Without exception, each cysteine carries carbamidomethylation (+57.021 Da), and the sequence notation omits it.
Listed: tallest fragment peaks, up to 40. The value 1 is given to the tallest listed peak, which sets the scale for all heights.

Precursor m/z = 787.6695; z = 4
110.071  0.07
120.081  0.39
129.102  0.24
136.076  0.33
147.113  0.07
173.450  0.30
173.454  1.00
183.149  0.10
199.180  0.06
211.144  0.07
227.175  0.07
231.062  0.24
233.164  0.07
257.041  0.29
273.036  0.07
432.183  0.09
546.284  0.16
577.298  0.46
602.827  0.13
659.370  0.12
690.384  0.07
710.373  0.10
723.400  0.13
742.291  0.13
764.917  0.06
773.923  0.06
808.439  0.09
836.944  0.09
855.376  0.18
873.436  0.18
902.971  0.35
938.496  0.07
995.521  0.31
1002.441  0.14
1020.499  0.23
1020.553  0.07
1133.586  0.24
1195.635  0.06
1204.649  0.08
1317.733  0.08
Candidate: YLHEAHLLNLLQTSGNPIIFYTDFISK (confidence 0.90)
Formula: C148H223N35O41; Error: +1.5 ppm; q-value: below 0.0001; Order taken from the database: Y1-N9, S14-N16, P17-I18, T22-S26
Marked peaks: y1 = 147.113, y6 = 710.373, y7 = 873.436, y8 = 1020.499, y9 = 1133.586, b9++ = 546.284, b10 = 1204.649, b10++ = 602.827, b11 = 1317.733, b11++ = 659.370, b12++ = 723.400, b13++ = 773.923, b16++ = 902.971, y1-H2O = 129.102, b13-H2O++ = 764.917, b14-H2O++ = 808.439, b15-H2O++ = 836.944, internal-PI-CO = 183.149, internal-LL-CO = 199.180, internal-PI = 211.144, internal-LL = 227.175, imm. H = 110.071, imm. F = 120.081, imm. Y = 136.076
Likely also present: FHGGDNNLFYSLGFTIPFDAK/3 at m/z 787.38, with y5 = 577.298, y6 = 690.384, b7 = 742.291, b8 = 855.376, y8 = 938.496, y9 = 995.521, b9 = 1002.441, y11 = 1195.635

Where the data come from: Organisms in this study: Sulfurospirillum multivorans and Sulfurospirillum cavolei NBRC 109482. Proteomics of Sulfurospirillum multivorans and Sulfurospirillum cavolei to study fermentative hydrogen production. Cells were grown on pyruvate alone (fermentation) or pyruvate with fumarate as electron acceptor (respiration), and their proteomes were compared to identify the hydrogenase and enzymes involved in fermentation. Experimental condition: material: cells; extract: crude extract, short SDS gel cleanup. For digestion, trypsin was used. The fragmentation method was HCD, and the measurements were made on Orbitrap Fusion.